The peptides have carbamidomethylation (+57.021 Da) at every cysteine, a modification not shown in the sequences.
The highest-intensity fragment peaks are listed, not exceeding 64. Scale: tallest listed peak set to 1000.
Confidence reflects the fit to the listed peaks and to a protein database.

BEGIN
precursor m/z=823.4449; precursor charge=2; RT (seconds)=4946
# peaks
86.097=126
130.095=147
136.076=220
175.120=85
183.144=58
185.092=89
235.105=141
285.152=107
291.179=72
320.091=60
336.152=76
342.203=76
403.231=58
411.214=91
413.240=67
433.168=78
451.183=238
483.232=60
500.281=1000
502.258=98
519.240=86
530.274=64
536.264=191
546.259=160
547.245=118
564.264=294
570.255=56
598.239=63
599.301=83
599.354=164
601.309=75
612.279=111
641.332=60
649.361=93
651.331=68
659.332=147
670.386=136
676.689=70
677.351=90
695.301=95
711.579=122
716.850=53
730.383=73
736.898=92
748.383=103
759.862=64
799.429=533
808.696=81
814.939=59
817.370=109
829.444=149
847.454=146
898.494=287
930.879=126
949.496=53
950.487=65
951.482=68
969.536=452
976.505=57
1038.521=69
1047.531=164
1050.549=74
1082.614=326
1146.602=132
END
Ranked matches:
  SFTDIIAVEAVPLDR (almost certain)
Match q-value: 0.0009 | Specificity: one end was not made by the enzyme
Labelled peaks:
86.097 → imm(L/I)
175.120 → y1
235.105 → b2
336.152 → b3
342.203 → internal DII
403.231 → y3
413.240 → internal DIIA
433.168 → b4-H2O
451.183 → b4
500.281 → y4
546.259 → b5-H2O
564.264 → b5
599.354 → y5
659.332 → b6-H2O
670.386 → y6
677.351 → b6
730.383 → b7-H2O
748.383 → b7
799.429 → y7
814.939 → precursor-NH3²⁺
829.444 → b8-H2O
847.454 → b8
898.494 → y8
969.536 → y9
976.505 → b9
1047.531 → b10
1082.614 → y10
1146.602 → b11

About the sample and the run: The biological material was derived from Morus alba. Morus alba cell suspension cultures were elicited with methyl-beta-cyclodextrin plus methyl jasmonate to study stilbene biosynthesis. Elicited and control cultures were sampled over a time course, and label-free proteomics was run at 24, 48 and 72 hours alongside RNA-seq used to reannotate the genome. Sample conditions: material: suspension culture cells; extract: total protein, phenol extraction, tryptic digest. The digestion used trypsin. Run on 6550 iFunnel Q-TOF LC/MS, fragmented with CID.